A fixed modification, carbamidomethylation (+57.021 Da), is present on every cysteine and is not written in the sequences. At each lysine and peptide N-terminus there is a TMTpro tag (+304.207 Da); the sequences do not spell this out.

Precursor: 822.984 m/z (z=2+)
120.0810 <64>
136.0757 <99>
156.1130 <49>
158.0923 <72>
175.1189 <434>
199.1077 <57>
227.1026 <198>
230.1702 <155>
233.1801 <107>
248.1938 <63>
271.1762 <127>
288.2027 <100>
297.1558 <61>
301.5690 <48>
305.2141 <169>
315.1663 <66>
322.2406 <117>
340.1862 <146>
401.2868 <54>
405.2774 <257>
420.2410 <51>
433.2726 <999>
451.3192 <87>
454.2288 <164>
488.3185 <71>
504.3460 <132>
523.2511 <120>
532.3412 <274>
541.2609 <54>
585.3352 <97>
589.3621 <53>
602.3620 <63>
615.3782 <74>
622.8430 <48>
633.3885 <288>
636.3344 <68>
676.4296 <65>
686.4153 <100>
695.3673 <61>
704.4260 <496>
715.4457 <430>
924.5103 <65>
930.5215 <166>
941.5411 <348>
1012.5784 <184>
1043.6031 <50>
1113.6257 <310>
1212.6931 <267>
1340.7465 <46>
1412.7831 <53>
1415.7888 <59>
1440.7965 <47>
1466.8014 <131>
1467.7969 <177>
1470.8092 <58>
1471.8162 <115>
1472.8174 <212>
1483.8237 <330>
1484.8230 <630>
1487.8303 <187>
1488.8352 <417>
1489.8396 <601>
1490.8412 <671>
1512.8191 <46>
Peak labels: 175.12 = y1, 288.20 = y2, 401.29 = y3, 488.32 = y4, 602.36 = y5, 715.45 = y6, 941.54 = y8, 1012.58 = y9, 1113.63 = y10, 1212.69 = y11, 433.27 = b1, 532.34 = b2, 633.39 = b3, 704.43 = b4, 930.52 = b6, 1043.60 = b7, 158.09 = y1-NH3, 271.18 = y2-NH3, 585.34 = y5-NH3, 924.51 = y8-NH3, 615.38 = b3-H2O, 686.42 = b4-H2O, 1340.75 = b10-NH3, 405.28 = a1, 504.35 = a2, 676.43 = a4, 199.11 = internal-PE-CO, 227.10 = internal-PE, 297.16 = internal-LNS-H2O, 315.17 = internal-LNS, 340.19 = internal-PEL, 454.23 = internal-PELN, 541.26 = internal-PELNS, 305.21 = whole tag
Peptide matches:
- QVTAPELNSIIR (confidence 0.99)
Modifications: only the fixed ones
Share of listed intensity explained: 57%
Backbone bonds with an ion: 10 of 11
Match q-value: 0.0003
Measured neutral mass: 1643.953 Da
Order taken from the database: P5-E6

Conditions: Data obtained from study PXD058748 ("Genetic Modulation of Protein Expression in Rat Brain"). Species sampled: Rattus norvegicus. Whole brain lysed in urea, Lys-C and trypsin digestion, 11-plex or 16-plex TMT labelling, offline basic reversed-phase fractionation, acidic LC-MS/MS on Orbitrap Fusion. The sample: material: whole brain. The peptides come from proteins digested with trypsin. MS instrument: Orbitrap Fusion | fragmentation: HCD.